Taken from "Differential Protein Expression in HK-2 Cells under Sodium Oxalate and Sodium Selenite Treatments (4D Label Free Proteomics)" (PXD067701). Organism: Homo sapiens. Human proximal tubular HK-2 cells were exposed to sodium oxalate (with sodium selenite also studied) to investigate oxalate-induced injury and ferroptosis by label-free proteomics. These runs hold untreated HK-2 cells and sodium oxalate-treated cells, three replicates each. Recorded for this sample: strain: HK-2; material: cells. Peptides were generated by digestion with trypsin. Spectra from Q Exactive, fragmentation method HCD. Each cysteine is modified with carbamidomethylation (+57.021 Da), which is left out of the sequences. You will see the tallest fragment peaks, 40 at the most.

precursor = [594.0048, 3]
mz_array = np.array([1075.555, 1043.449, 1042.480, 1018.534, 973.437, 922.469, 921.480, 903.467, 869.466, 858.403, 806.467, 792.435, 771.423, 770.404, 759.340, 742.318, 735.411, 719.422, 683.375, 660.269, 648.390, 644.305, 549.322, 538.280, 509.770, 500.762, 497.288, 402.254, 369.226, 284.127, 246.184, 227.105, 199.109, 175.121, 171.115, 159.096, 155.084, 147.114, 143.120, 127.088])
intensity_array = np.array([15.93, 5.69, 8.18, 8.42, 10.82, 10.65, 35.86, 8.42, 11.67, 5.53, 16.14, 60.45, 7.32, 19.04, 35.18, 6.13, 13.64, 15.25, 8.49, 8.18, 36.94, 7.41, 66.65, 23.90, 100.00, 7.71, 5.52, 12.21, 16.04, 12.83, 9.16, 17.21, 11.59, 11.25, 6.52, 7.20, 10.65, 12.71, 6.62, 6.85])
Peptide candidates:
1. LATTPNSLLVSWQPPR: highly likely
Formula: C81H130N22O23 | Precursor mass error: +13.8 ppm | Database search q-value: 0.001 | Protein: Fibronectin (FN1, P02751) | Residues: 2003-2018 | Species: Homo sapiens | Measured neutral mass: 1778.993 Da | Order not shown by the fragments: L1-L9
What each peak is:
  770.404 y6
  369.226 y3
  869.466 y7
  175.121 y1
  683.375 y5
  497.288 y4